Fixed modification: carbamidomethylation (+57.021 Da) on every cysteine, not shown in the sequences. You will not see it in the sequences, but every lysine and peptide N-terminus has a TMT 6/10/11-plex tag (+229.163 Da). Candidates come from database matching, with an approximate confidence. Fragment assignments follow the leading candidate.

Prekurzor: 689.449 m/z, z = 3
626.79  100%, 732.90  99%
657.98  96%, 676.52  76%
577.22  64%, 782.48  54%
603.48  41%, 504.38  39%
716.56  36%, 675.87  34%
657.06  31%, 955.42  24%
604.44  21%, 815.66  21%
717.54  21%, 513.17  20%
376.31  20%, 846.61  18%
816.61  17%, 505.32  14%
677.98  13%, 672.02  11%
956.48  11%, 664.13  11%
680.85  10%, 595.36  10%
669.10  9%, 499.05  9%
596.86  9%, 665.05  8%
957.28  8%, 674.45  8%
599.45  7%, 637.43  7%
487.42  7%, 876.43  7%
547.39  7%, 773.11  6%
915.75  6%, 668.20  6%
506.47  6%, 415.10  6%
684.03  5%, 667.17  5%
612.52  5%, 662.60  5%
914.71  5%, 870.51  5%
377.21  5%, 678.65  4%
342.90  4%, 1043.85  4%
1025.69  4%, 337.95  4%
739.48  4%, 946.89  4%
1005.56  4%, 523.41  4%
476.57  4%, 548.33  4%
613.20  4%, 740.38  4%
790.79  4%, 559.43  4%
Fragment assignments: y1 = 376.31; y1 iso1 = 377.21; y2 = 504.38; y2 iso1 = 505.32; b6++ = 513.17; b7++ = 577.22; y3 = 603.48; y3 iso1 = 604.44; b8++ = 626.79; b2 = 674.45; b9++ = 675.87; y4 = 716.56; y4 iso1 = 717.54; b10++ = 732.90; b11++ = 782.48; y5 = 815.66; y6 = 914.71; y7-NH3 = 1025.69
Peptide call: SKPGPVQVVLVQK (99%)
Modified residues: only the fixed ones
Monoisotopic mass: 2065.3232 Da
Intensity explained: 54%
Backbone bonds with an ion: 8 of 12
Protein's organism: Homo sapiens

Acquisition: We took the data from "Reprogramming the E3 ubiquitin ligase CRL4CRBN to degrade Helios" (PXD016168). The sample analysed here came from Homo sapiens. The sample: run type: fraction series; strain: Jurkat; material: cells; health: T-cell acute lymphoblastic leukemia cell line; time: 4 hours; tmt channels: vehicle (DMSO) x3, ALV1 1 µM, ALV2 1 µM; fraction: 16. Cleaved with trypsin. Peptides were fragmented with CID and the spectra were recorded on Orbitrap Fusion Lumos. Fragment m/z values are accurate only to about 0.5.